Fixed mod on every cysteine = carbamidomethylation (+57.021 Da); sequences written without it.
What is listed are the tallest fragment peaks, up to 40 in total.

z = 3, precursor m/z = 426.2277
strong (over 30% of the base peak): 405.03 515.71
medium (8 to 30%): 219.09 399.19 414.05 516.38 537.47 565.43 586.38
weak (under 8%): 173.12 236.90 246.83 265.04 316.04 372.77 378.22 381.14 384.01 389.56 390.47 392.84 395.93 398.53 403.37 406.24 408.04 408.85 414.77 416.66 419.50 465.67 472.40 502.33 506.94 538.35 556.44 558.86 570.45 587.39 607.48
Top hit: M(+15.99)VTNAIEKAQR, 0.99
Molecular formula: C52H93N17O18S | Error: +0.6 ppm | Bonds covered: 4 of 10 | Neutral mass: 1275.661 Da
Fragment assignments:
- y(9)++, 515.71
- y(10)++, 565.43
- a(2), 219.09
- y(7)-H2O++, 399.19
- y(6)++, 372.77
- y(4), 502.33

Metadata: For digestion, trypsin was used. The spectra come from LTQ Orbitrap, and fragmentation was by CID. Fragment masses are of low resolution, good to about 0.5 m/z.